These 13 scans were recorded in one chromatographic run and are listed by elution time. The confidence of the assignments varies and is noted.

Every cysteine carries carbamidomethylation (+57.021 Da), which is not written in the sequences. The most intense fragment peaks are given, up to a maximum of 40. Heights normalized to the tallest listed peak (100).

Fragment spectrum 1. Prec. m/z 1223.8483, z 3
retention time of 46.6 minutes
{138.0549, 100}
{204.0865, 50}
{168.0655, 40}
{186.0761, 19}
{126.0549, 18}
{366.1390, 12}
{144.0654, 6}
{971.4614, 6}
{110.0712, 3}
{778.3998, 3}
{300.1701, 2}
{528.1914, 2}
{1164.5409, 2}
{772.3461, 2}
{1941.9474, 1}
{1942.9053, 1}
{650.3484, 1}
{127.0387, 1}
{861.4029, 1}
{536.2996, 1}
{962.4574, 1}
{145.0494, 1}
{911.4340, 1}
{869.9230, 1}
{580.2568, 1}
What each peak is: 580.2568 = y5 | 300.1701 = b2 +LW | 536.2996 = b4 +VH | 650.3484 = b5 +N | 778.3998 = b7 +GA | 138.0549 = HexNAc fragment oxonium | 144.0654 = HexNAc fragment oxonium | 168.0655 = HexNAc-2H2O oxonium | 186.0761 = HexNAc-H2O oxonium | 204.0865 = HexNAc oxonium | 366.1390 = HexHexNAc oxonium | 528.1914 = Hex2HexNAc oxonium | 869.9230 = Y0++ | 971.4614 = Y1++ | 1941.9474 = Y1 | 110.0712 = Imm-H
Sequence: LWVHNGAPVNASASCR, glycosylated (about 1931 Da of glycan, composition uncertain) (0.90)
Neutral mass: 3668.523 Da

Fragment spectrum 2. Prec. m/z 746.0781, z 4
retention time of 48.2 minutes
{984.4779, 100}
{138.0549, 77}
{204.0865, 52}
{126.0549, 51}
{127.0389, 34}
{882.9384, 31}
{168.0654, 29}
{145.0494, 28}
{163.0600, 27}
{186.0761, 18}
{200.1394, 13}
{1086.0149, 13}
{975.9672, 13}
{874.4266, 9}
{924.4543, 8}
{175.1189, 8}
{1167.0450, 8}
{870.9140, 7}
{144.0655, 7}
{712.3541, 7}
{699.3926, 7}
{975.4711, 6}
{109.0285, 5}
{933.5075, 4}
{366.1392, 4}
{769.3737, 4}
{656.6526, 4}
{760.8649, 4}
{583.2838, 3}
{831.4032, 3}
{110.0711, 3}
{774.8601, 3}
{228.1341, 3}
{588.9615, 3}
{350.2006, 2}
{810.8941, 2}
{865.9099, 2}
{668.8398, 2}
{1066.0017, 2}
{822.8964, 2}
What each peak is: 175.1189 = y1 +R | 699.3926 = y6 | 350.2006 = y6++ | 933.5075 = y8 +PH | 668.8398 = y11++ +SCR | 712.3541 = y12++ +S | 769.3737 = y13++ +N | 228.1341 = b2 +NI | 760.8649 = y13-NH3++ | 200.1394 = a2 | 138.0549 = HexNAc fragment oxonium | 144.0655 = HexNAc fragment oxonium | 168.0654 = HexNAc-2H2O oxonium | 186.0761 = HexNAc-H2O oxonium | 204.0865 = HexNAc oxonium | 366.1392 = HexHexNAc oxonium | 588.9615 = Y0+++ | 656.6526 = Y1+++ | 882.9384 = Y0++ | 984.4779 = Y1++ | 1086.0149 = Y2++ | 1167.0450 = Y3++ | 110.0711 = Imm-H
Sequence: NIN(+1216.42)SSCRPHPGAWLR (0.90)
Cleavages seen: 6 of 14
Neutral mass: 2980.283 Da

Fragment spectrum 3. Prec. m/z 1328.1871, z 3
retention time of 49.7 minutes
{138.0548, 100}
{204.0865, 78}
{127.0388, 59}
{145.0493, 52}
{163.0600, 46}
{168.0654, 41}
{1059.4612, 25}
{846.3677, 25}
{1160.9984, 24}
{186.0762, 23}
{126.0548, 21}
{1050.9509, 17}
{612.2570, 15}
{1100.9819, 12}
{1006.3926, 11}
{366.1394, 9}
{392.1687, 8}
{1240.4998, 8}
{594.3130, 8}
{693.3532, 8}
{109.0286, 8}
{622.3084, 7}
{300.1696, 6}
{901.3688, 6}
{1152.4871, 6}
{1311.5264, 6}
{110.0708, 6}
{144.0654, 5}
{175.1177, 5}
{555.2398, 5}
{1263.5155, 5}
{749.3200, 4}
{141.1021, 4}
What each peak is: 175.1177 = y1 +R | 392.1687 = y3 +GC | 555.2398 = y4 +Y | 612.2570 = y5 +G | 749.3200 = y6 +H | 846.3677 = y7 +P | 1006.3926 = y8 +C | 1240.4998 = y10 +SF | 1311.5264 = y11 +A | 300.1696 = b2 +IW | 622.3084 = b5 +QGH | 693.3532 = b6 +A | 901.3688 = y16-NH3++ | 594.3130 = a5 | 138.0548 = HexNAc fragment oxonium | 144.0654 = HexNAc fragment oxonium | 168.0654 = HexNAc-2H2O oxonium | 186.0762 = HexNAc-H2O oxonium | 204.0865 = HexNAc oxonium | 366.1394 = HexHexNAc oxonium | 1059.4612 = Y0++ | 1160.9984 = Y1++ | 110.0708 = Imm-H
Sequence: IWQGHAN(+1864.63)ASFCPHGYGCR (0.90)
Cleavages seen: 12 of 17
Neutral mass: 3981.539 Da

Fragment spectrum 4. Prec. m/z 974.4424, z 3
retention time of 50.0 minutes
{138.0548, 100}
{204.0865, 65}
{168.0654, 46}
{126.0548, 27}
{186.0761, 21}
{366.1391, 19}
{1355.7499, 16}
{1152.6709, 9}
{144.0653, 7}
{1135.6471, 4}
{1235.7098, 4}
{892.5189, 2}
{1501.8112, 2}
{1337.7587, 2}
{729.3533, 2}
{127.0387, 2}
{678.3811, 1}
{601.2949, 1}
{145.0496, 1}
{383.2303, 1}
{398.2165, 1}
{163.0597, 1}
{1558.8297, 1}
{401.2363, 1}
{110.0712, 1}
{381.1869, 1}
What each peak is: 398.2165 = y3 +HNK | 401.2363 = b4 | 892.5189 = b9 | 381.1869 = y3-NH3 | 383.2303 = b4-H2O | 138.0548 = HexNAc fragment oxonium | 144.0653 = HexNAc fragment oxonium | 168.0654 = HexNAc-2H2O oxonium | 186.0761 = HexNAc-H2O oxonium | 204.0865 = HexNAc oxonium | 366.1391 = HexHexNAc oxonium | 678.3811 = Y1++ | 1152.6709 = Y0 | 1355.7499 = Y1 | 1501.8112 = Y1+Fuc | 1558.8297 = Y2 | 110.0712 = Imm-H
Sequence: SITVLLGAHN(+1768.64)K (0.90)
Cleavages seen: 3 of 10
Neutral mass: 2920.305 Da

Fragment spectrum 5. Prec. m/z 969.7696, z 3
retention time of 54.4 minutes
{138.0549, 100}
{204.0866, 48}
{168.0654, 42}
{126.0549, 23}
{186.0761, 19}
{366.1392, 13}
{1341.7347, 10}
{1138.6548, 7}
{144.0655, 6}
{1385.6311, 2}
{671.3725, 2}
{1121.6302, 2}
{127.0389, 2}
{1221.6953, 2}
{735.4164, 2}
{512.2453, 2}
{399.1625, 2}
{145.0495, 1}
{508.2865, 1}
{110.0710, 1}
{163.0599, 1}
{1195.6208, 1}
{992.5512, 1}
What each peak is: 508.2865 = b5 | 735.4164 = b7 +NI | 992.5512 = b10 +SGL | 138.0549 = HexNAc fragment oxonium | 144.0655 = HexNAc fragment oxonium | 168.0654 = HexNAc-2H2O oxonium | 186.0761 = HexNAc-H2O oxonium | 204.0866 = HexNAc oxonium | 366.1392 = HexHexNAc oxonium | 671.3725 = Y1++ | 1138.6548 = Y0 | 1341.7347 = Y1 | 110.0710 = Imm-H
Sequence: GVTHLNISGLK carrying about 1769 Da of N-glycan of unsettled composition (0.90)
Neutral mass: 2906.287 Da

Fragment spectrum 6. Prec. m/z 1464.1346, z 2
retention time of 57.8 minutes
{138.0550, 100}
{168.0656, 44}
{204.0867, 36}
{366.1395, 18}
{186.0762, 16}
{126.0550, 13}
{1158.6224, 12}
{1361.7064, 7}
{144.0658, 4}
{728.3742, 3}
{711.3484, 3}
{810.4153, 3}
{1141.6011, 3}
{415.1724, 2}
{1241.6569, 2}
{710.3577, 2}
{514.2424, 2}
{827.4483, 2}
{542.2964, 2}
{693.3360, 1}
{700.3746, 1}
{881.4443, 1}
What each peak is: 542.2964 = b5 | 728.3742 = b6 +W | 827.4483 = b7 +V | 710.3577 = b6-H2O | 711.3484 = b6-NH3 | 810.4153 = b7-NH3 | 881.4443 = b8-NH3 | 700.3746 = a6 | 138.0550 = HexNAc fragment oxonium | 144.0658 = HexNAc fragment oxonium | 168.0656 = HexNAc-2H2O oxonium | 186.0762 = HexNAc-H2O oxonium | 204.0867 = HexNAc oxonium | 366.1395 = HexHexNAc oxonium | 1158.6224 = Y0 | 1361.7064 = Y1 | 415.1724 = int(NNW) | 514.2424 = int(NNWV)
Sequence: VTINNWVANK, glycosylated (about 1769 Da of glycan, composition uncertain) (0.90)
Neutral mass: 2926.255 Da

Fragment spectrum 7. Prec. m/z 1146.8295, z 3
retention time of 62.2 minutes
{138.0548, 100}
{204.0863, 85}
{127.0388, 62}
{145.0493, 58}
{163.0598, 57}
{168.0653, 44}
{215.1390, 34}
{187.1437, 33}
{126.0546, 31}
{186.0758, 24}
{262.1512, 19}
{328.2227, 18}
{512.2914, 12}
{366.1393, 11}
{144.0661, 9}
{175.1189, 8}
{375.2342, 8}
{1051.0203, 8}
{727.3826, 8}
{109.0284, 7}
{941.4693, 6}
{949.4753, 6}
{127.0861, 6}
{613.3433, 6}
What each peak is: 175.1189 = y1 +R | 262.1512 = y2 +S | 375.2342 = y3 +I | 512.2914 = y4 +H | 613.3433 = y5 +T | 727.3826 = y6 +N | 215.1390 = b2 +TI | 328.2227 = b3 +L | 187.1437 = a2 | 138.0548 = HexNAc fragment oxonium | 144.0661 = HexNAc fragment oxonium | 168.0653 = HexNAc-2H2O oxonium | 186.0758 = HexNAc-H2O oxonium | 204.0863 = HexNAc oxonium | 366.1393 = HexHexNAc oxonium | 949.4753 = Y0++ | 1051.0203 = Y1++
Sequence: TILVDNNTWNNTHISR + an N-glycan of composition HexNAc2Hex7 (+1540.529 Da) (site open) (0.90)
Neutral mass: 3437.467 Da

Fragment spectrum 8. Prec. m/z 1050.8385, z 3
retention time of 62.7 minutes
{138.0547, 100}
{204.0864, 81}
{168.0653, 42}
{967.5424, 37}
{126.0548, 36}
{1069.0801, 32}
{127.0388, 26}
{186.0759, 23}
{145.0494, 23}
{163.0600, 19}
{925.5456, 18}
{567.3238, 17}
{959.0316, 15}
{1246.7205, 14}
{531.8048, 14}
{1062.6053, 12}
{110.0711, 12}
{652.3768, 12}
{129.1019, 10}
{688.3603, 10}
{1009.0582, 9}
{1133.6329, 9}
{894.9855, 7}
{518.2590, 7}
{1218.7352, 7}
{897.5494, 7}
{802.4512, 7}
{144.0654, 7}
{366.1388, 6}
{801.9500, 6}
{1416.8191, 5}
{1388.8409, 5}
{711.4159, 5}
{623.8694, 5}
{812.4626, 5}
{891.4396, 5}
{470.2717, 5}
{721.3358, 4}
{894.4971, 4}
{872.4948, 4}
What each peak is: 518.2590 = y5 | 688.3603 = y7 +GI | 872.4948 = y9 +AI | 470.2717 = b4 | 711.4159 = b6 +QI | 812.4626 = b7 +T | 925.5456 = b8 +I | 1062.6053 = b9 +H | 531.8048 = b9++ | 1133.6329 = b10 +A | 567.3238 = b10++ | 1246.7205 = b11 +I | 623.8694 = b11++ | 652.3768 = b12++ +G | 1416.8191 = b13 +I | 801.9500 = b15++ +GE | 894.4971 = b17++ +AN | 129.1019 = y1-H2O | 897.5494 = a8 | 1218.7352 = a11 | 1388.8409 = a13 | 138.0547 = HexNAc fragment oxonium | 144.0654 = HexNAc fragment oxonium | 168.0653 = HexNAc-2H2O oxonium | 186.0759 = HexNAc-H2O oxonium | 204.0864 = HexNAc oxonium | 366.1388 = HexHexNAc oxonium | 967.5424 = Y0++ | 1069.0801 = Y1++ | 110.0711 = Imm-H | 802.4512 = b15++ isotope
Sequence: LRAEQITIHAIGIGEAN(+1216.42)K (0.90)
Cleavages seen: 11 of 17
Neutral mass: 3149.494 Da

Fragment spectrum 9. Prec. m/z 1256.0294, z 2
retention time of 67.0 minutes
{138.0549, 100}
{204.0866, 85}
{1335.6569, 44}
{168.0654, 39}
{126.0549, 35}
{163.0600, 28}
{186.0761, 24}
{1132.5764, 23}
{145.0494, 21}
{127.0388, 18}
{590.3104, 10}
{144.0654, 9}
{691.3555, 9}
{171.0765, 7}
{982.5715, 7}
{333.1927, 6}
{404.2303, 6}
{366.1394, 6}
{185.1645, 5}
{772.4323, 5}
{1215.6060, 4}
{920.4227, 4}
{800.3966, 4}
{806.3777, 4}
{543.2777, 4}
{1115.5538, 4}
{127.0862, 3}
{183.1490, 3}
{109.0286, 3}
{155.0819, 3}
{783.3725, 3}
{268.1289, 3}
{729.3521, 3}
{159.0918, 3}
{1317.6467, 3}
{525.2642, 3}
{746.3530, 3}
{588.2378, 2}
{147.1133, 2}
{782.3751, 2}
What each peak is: 147.1133 = y1 +K | 333.1927 = y2 +W | 404.2303 = y3 +A | 590.3104 = y4 +W | 691.3555 = y5 +T | 806.3777 = y6 +D | 920.4227 = y7 +N | 543.2777 = b5 | 729.3521 = b6 +W | 800.3966 = b7 +A | 525.2642 = b5-H2O | 782.3751 = b7-H2O | 783.3725 = b7-NH3 | 185.1645 = a2 | 138.0549 = HexNAc fragment oxonium | 144.0654 = HexNAc fragment oxonium | 168.0654 = HexNAc-2H2O oxonium | 186.0761 = HexNAc-H2O oxonium | 204.0866 = HexNAc oxonium | 366.1394 = HexHexNAc oxonium | 1132.5764 = Y0 | 1335.6569 = Y1 | 159.0918 = Imm-W
Sequence: VIN(+1378.48)DTWAWK (0.90)
Cleavages seen: 7 of 8
Neutral mass: 2510.044 Da

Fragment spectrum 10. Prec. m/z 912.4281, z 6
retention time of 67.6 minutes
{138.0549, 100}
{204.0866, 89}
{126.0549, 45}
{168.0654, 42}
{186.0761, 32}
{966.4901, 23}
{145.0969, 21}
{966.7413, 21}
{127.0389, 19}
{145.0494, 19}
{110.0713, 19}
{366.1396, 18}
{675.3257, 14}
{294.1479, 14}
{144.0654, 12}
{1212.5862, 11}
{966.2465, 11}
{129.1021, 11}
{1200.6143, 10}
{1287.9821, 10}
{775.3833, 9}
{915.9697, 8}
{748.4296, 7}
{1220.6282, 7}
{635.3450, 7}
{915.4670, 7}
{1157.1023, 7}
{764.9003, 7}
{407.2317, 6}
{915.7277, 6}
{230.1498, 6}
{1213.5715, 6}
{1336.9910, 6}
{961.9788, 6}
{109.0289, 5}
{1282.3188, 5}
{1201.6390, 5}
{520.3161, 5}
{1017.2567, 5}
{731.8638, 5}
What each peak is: none
Sequence: unidentified
Neutral mass: 5468.525 Da

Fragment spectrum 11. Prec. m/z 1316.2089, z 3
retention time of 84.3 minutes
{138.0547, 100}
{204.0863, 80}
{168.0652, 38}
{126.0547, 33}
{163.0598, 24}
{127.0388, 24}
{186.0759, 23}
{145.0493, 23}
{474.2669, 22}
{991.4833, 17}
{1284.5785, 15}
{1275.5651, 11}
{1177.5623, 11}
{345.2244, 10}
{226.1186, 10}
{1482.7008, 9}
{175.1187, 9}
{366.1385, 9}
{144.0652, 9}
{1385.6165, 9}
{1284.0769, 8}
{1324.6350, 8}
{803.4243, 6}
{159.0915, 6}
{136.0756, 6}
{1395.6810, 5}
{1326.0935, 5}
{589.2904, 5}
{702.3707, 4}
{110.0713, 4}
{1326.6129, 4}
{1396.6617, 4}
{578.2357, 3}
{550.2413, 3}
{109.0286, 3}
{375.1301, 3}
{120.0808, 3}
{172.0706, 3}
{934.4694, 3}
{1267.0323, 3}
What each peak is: 175.1187 = y1 +R | 345.2244 = y3 +GI | 474.2669 = y4 +E | 589.2904 = y5 +D | 702.3707 = y6 +L | 803.4243 = y7 +T | 934.4694 = y8 +M | 991.4833 = y9 +G | 1177.5623 = y10 +W | 1324.6350 = y11 +F | 1395.6810 = y12 +A | 1482.7008 = y13 +S | 172.0706 = b2 +GN | 578.2357 = b5 +YGW | 375.1301 = b4-NH3 | 550.2413 = a5 | 138.0547 = HexNAc fragment oxonium | 144.0652 = HexNAc fragment oxonium | 168.0652 = HexNAc-2H2O oxonium | 186.0759 = HexNAc-H2O oxonium | 204.0863 = HexNAc oxonium | 366.1385 = HexHexNAc oxonium | 1284.0769 = Y0++ | 1385.6165 = Y1++ | 110.0713 = Imm-H | 120.0808 = Imm-F | 136.0756 = Imm-Y | 159.0915 = Imm-W | 1284.5785 = Y0++ isotope
Sequence: GNYGWQAGN(+1378.48)HSAFWGMTLDEGIR picked at isotope +1 (0.90)
Cleavages seen: 14 of 22
Neutral mass: 3945.605 Da (M+1 peak)

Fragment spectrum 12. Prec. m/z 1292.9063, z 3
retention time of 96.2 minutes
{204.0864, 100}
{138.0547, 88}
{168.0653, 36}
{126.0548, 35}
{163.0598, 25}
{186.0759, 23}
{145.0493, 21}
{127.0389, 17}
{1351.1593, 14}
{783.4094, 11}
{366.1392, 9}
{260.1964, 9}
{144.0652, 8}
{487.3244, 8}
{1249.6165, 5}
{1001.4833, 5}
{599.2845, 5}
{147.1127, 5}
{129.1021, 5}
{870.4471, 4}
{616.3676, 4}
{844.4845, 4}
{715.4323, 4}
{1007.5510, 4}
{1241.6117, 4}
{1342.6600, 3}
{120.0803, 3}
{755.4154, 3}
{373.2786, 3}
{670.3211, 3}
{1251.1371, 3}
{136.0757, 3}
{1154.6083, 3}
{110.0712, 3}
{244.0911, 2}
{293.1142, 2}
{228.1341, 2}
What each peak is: 147.1127 = y1 +K | 260.1964 = y2 +L | 373.2786 = y3 +I | 487.3244 = y4 +N | 616.3676 = y5 +E | 715.4323 = y6 +V | 844.4845 = y7 +E | 1007.5510 = y8 +Y | 1154.6083 = y9 +F | 599.2845 = b5 | 670.3211 = b6 +A | 783.4094 = b7 +L | 870.4471 = b8 +S | 1001.4833 = b9 +M | 129.1021 = y1-H2O | 755.4154 = a7 | 138.0547 = HexNAc fragment oxonium | 144.0652 = HexNAc fragment oxonium | 168.0653 = HexNAc-2H2O oxonium | 186.0759 = HexNAc-H2O oxonium | 204.0864 = HexNAc oxonium | 366.1392 = HexHexNAc oxonium | 1249.6165 = Y0++ | 1351.1593 = Y1++ | 228.1341 = int(NI) | 244.0911 = int(EN) | 293.1142 = int(YE) | 120.0803 = Imm-F | 136.0757 = Imm-Y
Sequence: NRAQEALSMGN(+1378.48)ATFYEVENILK (0.90)
Cleavages seen: 14 of 21
Neutral mass: 3875.697 Da

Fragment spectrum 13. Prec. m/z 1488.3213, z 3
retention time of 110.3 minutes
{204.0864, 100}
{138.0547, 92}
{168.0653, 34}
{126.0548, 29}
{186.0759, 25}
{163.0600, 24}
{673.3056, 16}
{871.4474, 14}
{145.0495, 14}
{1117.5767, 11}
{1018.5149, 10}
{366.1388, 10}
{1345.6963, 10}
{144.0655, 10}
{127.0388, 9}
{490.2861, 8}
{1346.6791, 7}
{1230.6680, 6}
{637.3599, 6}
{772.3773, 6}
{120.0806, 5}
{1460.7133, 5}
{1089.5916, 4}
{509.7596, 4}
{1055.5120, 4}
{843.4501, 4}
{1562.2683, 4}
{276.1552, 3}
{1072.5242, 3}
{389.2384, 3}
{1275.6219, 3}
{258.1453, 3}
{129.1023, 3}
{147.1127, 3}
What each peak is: 147.1127 = y1 +K | 276.1552 = y2 +E | 389.2384 = y3 +L | 490.2861 = y4 +T | 637.3599 = y5 +F | 1072.5242 = y9 | 673.3056 = b6 | 772.3773 = b7 +V | 871.4474 = b8 +V | 1018.5149 = b9 +F | 509.7596 = b9++ | 1117.5767 = b10 +V | 1230.6680 = b11 +I | 1345.6963 = b12 +D | 129.1023 = y1-H2O | 258.1453 = y2-H2O | 1055.5120 = y9-NH3 | 843.4501 = a8 | 1089.5916 = a10 | 138.0547 = HexNAc fragment oxonium | 144.0655 = HexNAc fragment oxonium | 168.0653 = HexNAc-2H2O oxonium | 186.0759 = HexNAc-H2O oxonium | 204.0864 = HexNAc oxonium | 366.1388 = HexHexNAc oxonium | 1460.7133 = Y0++ | 1562.2683 = Y1++ | 120.0806 = Imm-F
Sequence: RCGALDVVFVIDSSESIGYTN(+1540.53)FTLEK picked at isotope +2 (0.90)
Cleavages seen: 13 of 25
Neutral mass: 4461.942 Da (M+2 peak)

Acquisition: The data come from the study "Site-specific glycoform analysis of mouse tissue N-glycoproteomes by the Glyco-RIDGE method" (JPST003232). The biological material was derived from Mus musculus. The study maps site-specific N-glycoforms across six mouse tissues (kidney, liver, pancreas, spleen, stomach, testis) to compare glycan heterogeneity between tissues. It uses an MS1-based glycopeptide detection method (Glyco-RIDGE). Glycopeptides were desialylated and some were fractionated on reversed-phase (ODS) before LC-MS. Sample details: material: stomach. Proteolytic enzyme: trypsin. The instrument in this experiment was LTQ Orbitrap Velos.